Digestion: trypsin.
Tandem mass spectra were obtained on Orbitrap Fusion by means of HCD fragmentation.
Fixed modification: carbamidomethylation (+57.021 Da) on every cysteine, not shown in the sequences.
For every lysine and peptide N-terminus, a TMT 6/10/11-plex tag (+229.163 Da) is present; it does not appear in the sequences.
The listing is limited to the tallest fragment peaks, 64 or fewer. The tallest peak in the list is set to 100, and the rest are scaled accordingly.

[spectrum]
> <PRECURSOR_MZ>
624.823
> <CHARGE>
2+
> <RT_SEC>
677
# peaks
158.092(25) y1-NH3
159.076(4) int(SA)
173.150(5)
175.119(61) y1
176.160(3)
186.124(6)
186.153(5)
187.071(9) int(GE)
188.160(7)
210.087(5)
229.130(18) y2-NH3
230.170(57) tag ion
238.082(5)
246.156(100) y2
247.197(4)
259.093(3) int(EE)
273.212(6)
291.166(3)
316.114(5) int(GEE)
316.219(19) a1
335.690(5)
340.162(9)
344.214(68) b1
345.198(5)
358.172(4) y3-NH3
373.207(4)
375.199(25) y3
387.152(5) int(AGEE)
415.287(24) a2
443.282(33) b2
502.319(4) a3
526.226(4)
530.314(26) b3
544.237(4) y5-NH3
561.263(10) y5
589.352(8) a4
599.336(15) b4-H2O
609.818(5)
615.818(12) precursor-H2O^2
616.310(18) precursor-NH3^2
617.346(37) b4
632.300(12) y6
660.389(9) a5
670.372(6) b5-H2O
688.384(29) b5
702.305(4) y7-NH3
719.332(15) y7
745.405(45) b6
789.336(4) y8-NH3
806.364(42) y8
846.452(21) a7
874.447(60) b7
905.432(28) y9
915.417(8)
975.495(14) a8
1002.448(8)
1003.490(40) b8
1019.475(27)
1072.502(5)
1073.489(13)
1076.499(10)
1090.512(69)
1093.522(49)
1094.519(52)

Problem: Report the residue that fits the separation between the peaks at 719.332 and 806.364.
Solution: Gap 87.032: serine (S), residue mass 87.032.

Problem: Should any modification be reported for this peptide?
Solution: Modifications to report: none.

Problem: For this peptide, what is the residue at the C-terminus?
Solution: R (arginine).

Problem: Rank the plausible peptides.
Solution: NVSSAGEEAR
Reliability: confident

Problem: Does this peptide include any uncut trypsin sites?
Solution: It has none.

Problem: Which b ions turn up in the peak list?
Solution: b1, b2, b3, b4, b5, b6, b7 and b8.

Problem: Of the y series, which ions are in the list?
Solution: y1, y2, y3, y5, y6, y7, y8 and y9.